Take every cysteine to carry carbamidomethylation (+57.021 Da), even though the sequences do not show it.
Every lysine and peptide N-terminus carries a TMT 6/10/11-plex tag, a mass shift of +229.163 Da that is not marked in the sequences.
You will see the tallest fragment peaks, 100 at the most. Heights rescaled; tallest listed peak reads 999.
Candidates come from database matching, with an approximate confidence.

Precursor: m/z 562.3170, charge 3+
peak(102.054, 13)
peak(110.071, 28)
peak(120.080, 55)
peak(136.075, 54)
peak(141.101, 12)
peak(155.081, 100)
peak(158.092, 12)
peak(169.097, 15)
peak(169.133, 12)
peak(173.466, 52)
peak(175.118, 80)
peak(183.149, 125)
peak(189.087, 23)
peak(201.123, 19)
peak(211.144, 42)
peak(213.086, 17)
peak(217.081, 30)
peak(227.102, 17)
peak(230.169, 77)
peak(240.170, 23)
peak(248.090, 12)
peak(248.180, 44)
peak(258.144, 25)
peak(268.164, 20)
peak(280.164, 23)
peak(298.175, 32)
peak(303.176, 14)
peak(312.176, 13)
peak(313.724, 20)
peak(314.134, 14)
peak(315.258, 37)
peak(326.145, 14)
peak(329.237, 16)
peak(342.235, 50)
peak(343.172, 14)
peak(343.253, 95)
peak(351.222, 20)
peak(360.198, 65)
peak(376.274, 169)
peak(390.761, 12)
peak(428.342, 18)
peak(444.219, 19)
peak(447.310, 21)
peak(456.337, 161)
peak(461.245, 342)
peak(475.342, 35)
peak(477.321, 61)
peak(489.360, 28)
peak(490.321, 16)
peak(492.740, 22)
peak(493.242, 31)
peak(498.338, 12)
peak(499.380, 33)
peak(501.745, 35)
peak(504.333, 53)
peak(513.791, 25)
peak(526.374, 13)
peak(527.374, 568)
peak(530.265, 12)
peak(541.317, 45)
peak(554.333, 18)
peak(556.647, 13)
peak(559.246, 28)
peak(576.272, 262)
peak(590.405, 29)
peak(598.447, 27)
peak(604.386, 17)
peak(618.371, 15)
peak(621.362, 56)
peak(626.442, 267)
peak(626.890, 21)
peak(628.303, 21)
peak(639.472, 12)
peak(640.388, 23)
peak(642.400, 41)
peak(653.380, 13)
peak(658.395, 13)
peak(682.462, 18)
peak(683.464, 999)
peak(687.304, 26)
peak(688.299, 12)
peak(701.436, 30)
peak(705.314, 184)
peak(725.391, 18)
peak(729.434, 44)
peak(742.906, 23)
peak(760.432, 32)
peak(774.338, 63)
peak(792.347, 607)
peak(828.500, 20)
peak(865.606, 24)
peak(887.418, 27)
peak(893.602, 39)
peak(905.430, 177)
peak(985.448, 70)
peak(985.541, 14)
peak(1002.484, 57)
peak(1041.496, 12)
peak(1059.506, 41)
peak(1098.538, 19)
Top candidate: LLAVGPLSEN(+0.98)TGQR [very strong, 99%]
Error: -4.0 ppm | Share of listed intensity explained: 76% | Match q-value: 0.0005 | Organism: Chaetomium thermophilum | Order taken from the database: none
Fragment annotation: 683.46 b5, 792.35 y7, 527.37 b3, 461.25 y4, 626.44 b4, 576.27 y5, 705.31 y6, 905.43 y8, 456.34 b2, 183.15 PL-CO internal, 155.08 GP internal, 343.25 b1, 175.12 y1, 230.17 tag ion, 985.45 y9-NH3, 360.20 y3, 774.34 y7-H2O, 1002.48 y9, 211.14 PL internal, 1059.51 y10, 893.60 b7, 315.26 a1, 501.75 y9 2+, 499.38 a3, 298.18 PLS internal, 217.08 SE internal, 559.25 y5-NH3, 598.45 a4, 887.42 y8-H2O, 687.30 y6-H2O, 865.61 a7, 280.16 PLS-H2O internal, 189.09 SE-CO internal, 492.74 y9-H2O 2+, 268.16 GPL internal, 444.22 y4-NH3, 201.12 LS internal, 428.34 a2, 343.17 y3-NH3, 303.18 y2, 556.65 prec-NH3 3+, 102.05 Imm-E, 1041.50 y10-H2O, 158.09 y1-NH3

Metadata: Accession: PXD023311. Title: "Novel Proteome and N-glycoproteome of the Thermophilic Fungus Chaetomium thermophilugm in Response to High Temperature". The sample originates from Thermochaetoides thermophila. Sample conditions: strain: CGMCC 3.17990; material: mycelium; medium: CCM medium; time: 3 days growth; temperature: 30, 50 and 55 °C mixed in one TMT set; fraction: 5. The proteins were cleaved with trypsin. Acquisition details: instrument Q Exactive Plus, fragmentation HCD.